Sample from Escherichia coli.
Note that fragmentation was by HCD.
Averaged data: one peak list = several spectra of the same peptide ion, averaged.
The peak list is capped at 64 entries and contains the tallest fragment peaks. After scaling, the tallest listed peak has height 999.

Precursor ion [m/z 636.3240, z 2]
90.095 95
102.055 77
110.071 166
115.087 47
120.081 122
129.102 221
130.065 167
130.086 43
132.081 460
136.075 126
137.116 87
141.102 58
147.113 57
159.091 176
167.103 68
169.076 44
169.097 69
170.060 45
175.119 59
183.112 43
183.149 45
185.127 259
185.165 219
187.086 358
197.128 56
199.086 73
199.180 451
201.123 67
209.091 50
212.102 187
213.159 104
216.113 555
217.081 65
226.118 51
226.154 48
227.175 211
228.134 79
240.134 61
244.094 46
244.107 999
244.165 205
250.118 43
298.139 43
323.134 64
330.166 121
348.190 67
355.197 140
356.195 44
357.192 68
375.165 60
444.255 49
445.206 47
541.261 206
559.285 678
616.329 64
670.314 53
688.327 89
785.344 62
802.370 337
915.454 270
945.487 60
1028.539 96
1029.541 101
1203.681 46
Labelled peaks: E immonium = 102.055, Y immonium = 136.075, W immonium = 159.091, y1+ = 185.127, int. LL-CO = 199.180, int. PN = 212.102, a2+ = 216.113, int. LL = 227.175, int. LN = 228.134, int. NE = 244.094, b2+ = 244.107, y2+ = 348.190, b3+ = 357.192, int. PNY = 375.165, y3-NH3+ = 445.206, y4+ = 559.285, y5-H2O+ = 670.314, y5+ = 688.327, y6-NH3+ = 785.344, y6+ = 802.370, y7+ = 915.454, y8+ = 1028.539, y8+ M+1 = 1029.541
Top hit: GWLLNEPNYR[Label:13C(6)15N(4)] (99%)
Molecular formula: C52[13C]6H84N12[15N]4O16 | Theoretical neutral mass: 1270.6334 Da | Backbone bonds with an ion: 7 of 9 | Residues the ladder does not order: G1-W2, P7-N8